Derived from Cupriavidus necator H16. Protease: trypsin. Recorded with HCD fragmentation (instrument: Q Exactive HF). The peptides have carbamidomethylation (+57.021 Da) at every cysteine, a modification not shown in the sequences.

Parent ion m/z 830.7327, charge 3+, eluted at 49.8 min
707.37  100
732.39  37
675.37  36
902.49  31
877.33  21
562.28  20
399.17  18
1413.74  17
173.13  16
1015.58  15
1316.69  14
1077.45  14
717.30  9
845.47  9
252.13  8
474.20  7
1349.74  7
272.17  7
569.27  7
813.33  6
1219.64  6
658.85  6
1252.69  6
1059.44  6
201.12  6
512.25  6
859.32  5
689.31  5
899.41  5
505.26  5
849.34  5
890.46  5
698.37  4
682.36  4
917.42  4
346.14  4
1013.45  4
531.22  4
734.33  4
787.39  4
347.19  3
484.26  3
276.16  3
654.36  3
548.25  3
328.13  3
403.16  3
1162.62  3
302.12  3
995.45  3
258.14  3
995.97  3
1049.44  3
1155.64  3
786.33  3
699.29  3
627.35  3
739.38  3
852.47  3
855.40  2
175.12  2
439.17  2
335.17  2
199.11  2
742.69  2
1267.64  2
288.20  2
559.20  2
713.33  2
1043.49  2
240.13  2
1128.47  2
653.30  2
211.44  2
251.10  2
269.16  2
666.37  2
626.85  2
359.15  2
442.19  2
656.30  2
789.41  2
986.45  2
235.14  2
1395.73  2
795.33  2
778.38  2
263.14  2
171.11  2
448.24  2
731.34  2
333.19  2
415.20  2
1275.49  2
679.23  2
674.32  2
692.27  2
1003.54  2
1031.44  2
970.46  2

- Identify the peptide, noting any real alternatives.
  TVPTM[Oxidation]GAGWCPPGM[Oxidation]LGIGIGGTAEK
ID confidence: 99%

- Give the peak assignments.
  171.11	internal-LG
173.13	a2
199.11	internal-PT
201.12	b2
252.13	internal-PPG
258.14	y2-H2O
276.16	y2
302.12	internal-PGM[Oxidation]
328.13	internal-PTM[Oxidation]-H2O
346.14	internal-PTM[Oxidation]
347.19	y3
359.15	internal-GTAE
399.17	internal-PPGM[Oxidation]
403.16	internal-PTM[Oxidation]G
415.20	internal-PGM[Oxidation]L
448.24	y4
474.20	internal-PTM[Oxidation]GA
505.26	y5
512.25	internal-PPGM[Oxidation]L
531.22	internal-PTM[Oxidation]GAG
562.28	y6
569.27	internal-PPGM[Oxidation]LG
626.85	y14-CH4SO++
627.35	y14-CH4SO++ isotope
656.30	b7-H2O
658.85	y14++
674.32	b7
675.37	y7
698.37	y15-H2O++
707.37	y15++
713.33	b8-H2O
731.34	b8
732.39	y8
778.38	y16-H2O++
787.39	y16++
845.47	y9
899.41	b9-H2O
902.49	y10
917.42	b9
1013.45	b10-CH4SO
1015.58	y11
1059.44	b10-H2O
1077.45	b10
1155.64	y13-CH4SO
1162.62	y12
1219.64	y13
1252.69	y14-CH4SO
1316.69	y14
1349.74	y15-CH4SO
1395.73	y15-H2O
1413.74	y15